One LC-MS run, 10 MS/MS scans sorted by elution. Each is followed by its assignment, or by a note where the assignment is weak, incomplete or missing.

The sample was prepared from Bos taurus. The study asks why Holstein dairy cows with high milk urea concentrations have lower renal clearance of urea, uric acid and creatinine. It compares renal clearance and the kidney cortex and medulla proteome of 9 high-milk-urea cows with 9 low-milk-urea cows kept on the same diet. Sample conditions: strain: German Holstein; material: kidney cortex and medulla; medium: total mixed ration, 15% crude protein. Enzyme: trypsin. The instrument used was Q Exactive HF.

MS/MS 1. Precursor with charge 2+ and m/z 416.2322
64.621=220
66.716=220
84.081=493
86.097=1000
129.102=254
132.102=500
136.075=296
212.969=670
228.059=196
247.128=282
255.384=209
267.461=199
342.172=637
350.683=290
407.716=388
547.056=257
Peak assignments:
84.081 imm K-NH3
86.097 imm L/I
132.102 y1
247.128 y2
342.172 b6-NH3++
350.683 b6++
407.716 prec-NH3++
Top candidate: KKAQEDL
Posterior probability: 90%
PTMs: none
Precursor neutral mass: 830.450 Da

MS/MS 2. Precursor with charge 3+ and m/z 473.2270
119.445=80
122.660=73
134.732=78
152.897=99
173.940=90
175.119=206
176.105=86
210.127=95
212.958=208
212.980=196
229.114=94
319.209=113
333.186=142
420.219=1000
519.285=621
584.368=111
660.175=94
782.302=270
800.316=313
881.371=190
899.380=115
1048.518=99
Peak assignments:
175.119 y1
333.186 y3
420.219 y4
519.285 y5
782.302 b8-H2O
800.316 b8
881.371 b9-H2O
899.380 b9
Top candidate: NTTHGSDSVVSASR
Posterior probability: 90%
PTMs: none
Precursor neutral mass: 1416.659 Da

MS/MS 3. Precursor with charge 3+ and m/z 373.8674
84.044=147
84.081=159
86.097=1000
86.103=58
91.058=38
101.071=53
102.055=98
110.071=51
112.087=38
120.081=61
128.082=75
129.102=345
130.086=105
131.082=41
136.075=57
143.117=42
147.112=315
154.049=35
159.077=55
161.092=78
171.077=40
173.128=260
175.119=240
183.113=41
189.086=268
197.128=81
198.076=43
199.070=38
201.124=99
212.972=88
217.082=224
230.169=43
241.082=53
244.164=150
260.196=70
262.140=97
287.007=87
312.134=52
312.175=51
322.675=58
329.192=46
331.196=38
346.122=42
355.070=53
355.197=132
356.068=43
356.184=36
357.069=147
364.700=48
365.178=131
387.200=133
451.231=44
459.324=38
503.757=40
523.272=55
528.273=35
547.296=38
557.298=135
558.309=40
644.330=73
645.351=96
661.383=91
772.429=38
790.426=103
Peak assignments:
84.044 imm E-H2O
84.081 imm K-NH3
86.097 imm L/I
102.055 imm E
129.102 y1-H2O
130.086 y1-NH3
147.112 y1
173.128 a2
183.113 b2-H2O
201.124 b2
230.169 y4++
260.196 y2
331.196 y6++
346.122 int SEE
387.200 y7-NH3++
451.231 y8-H2O++
459.324 y4
503.757 y9++
661.383 y6
772.429 y7-H2O
790.426 y7
Top candidate: ISEESDAKLK
Posterior probability: 99%
PTMs: none
Precursor neutral mass: 1118.580 Da

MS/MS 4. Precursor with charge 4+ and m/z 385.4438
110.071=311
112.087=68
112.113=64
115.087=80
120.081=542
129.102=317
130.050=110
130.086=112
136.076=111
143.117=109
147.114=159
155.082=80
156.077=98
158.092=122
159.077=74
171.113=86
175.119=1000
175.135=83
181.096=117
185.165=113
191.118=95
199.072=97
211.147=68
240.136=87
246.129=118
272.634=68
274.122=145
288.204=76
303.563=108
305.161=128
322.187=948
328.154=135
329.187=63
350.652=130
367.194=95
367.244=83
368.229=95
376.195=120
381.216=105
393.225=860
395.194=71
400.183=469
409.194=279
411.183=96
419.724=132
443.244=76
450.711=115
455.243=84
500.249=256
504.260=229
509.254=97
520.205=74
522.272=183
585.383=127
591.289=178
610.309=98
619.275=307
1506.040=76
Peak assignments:
110.071 imm H
112.087 imm R-NH3
120.081 imm F
158.092 y1-NH3
175.119 y1
246.129 a2
274.122 b2
305.161 y2-NH3
322.187 y2
376.195 y3-NH3
393.225 y3
400.183 b7-H2O++
409.194 b7++
411.183 b3
500.249 b9-H2O++
504.260 y4-H2O
509.254 b9++
520.205 int C(+71.04)HAH
522.272 y4
591.289 y5-H2O
619.275 b5
Top candidate: VC(+71.04)HAHPTLSEAFR
Posterior probability: 99%
PTMs: propionamide on C2
Precursor neutral mass: 1537.746 Da

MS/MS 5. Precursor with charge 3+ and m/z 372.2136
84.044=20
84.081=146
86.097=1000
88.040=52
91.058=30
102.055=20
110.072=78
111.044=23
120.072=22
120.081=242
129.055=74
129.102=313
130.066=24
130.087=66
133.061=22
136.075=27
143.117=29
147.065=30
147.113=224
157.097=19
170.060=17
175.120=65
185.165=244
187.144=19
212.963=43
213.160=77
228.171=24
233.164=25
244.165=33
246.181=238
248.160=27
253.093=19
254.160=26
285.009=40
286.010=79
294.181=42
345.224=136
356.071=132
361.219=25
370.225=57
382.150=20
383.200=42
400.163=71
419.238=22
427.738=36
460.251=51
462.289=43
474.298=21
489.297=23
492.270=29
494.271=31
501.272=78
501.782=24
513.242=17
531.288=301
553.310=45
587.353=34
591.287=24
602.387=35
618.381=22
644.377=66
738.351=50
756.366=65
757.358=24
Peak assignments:
84.081 imm K-NH3
86.097 imm L/I
88.040 imm D
110.072 imm H
120.081 imm F
129.102 y1-H2O
130.087 y1-NH3
147.113 y1
228.171 y2-H2O
233.164 a2
246.181 y2
253.093 int DH
361.219 y6-H2O++
370.225 y6++
400.163 int FDH
427.738 y7++
489.297 y4
492.270 y8-H2O++
494.271 int DHLK
501.272 y8++
513.242 b4
602.387 y5
Top candidate: IFDHLKDVK
Posterior probability: 99%
PTMs: none
Precursor neutral mass: 1113.619 Da

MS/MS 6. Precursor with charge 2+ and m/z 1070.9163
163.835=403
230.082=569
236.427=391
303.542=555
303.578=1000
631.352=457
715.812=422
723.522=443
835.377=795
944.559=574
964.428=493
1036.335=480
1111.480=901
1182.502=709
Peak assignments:
835.377 y7
964.428 y8
1111.480 y9
1182.502 y10
Top candidate: YM(+15.99)EDM(+15.99)EQAFESC(+71.04)QAAER
Posterior probability: 90%
PTMs: oxidation on M2, oxidation on M5 and propionamide on C12
Precursor neutral mass: 2139.818 Da

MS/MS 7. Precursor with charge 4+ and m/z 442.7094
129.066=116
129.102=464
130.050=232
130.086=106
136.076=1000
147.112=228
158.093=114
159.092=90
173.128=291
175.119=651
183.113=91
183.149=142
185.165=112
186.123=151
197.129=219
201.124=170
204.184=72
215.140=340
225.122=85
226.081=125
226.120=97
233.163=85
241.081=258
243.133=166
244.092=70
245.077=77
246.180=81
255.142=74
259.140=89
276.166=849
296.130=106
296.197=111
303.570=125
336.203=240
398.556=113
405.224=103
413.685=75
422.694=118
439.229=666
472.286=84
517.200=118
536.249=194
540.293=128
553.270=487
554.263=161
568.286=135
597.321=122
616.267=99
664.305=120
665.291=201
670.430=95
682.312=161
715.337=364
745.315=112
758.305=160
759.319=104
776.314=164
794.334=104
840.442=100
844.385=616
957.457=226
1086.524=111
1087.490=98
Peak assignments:
136.076 imm Y
158.093 y1-NH3
175.119 y1
215.140 int EL-CO
225.122 int EL-H2O
226.081 int EN-H2O
243.133 int EL
244.092 int EN
259.140 y2-NH3
276.166 y2
336.203 b3
405.224 b4-H2O
413.685 b7-H2O++
422.694 b7++
439.229 y3
517.200 int HSYE
536.249 y4-NH3
553.270 y4
568.286 b5-H2O
664.305 y5-H2O
665.291 b11++
682.312 y5
715.337 b6
794.334 y6-NH3
844.385 b7
957.457 b8
1086.524 b9
Top candidate: VVHSYEELEENYTR
Posterior probability: 99%
PTMs: none
Precursor neutral mass: 1766.808 Da

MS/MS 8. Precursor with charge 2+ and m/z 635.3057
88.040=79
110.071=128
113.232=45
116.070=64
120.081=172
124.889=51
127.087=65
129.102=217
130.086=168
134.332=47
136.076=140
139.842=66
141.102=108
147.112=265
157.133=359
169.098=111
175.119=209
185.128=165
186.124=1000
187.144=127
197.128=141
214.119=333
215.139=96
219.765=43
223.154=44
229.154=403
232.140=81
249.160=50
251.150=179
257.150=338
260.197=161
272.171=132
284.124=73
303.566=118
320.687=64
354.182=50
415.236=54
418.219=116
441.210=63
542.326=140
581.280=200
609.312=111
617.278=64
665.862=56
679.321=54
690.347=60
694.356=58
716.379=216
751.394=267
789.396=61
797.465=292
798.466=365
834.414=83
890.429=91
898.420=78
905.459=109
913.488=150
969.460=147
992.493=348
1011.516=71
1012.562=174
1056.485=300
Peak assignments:
136.076 imm Y
175.119 y1
186.124 a2
214.119 b2
232.140 y2
284.124 b3-NH3
418.219 y3
581.280 y4
694.356 y5
751.394 y6
898.420 y7
905.459 y8-CH4SO
969.460 y8
992.493 y9-CH4SO
1056.485 y9
Top candidate: NVSAM(+15.99)GLYWGR
Posterior probability: 99%
PTMs: oxidation on M5
Precursor neutral mass: 1268.597 Da

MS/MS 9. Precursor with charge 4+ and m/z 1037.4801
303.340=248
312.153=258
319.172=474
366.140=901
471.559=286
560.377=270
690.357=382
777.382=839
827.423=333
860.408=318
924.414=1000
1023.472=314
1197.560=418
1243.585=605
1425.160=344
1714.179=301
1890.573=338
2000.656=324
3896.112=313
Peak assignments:
319.172 y3
690.357 y7
777.382 y8
827.423 b7
924.414 y9
1023.472 y10
1197.560 y12
1243.585 b23++
1425.160 b26++
Top candidate: ELKEQAQPVSLDDEAPHGPESDLFSETSSVM(+15.99)SGSNLSGR
Posterior probability: 60%
Precursor neutral mass: 4145.891 Da

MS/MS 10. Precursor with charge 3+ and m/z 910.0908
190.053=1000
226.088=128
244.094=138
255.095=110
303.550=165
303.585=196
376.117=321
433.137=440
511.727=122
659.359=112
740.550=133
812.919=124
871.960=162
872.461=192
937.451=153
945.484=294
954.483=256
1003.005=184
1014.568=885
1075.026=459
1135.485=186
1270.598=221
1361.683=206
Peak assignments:
190.053 b1
244.094 int EGG
376.117 b3
433.137 b4
871.960 y18++
872.461 y18++ iso1
945.484 y19++
1003.005 y20++
1014.568 y9
1075.026 y22++
Top candidate: (+42.01)-M(+15.99)EGGFGSDFGGSGGGKLDPGLIMEQVK
Posterior probability: 90%
PTMs: acetylation on the N-terminus and oxidation on M1
Precursor neutral mass: 2727.251 Da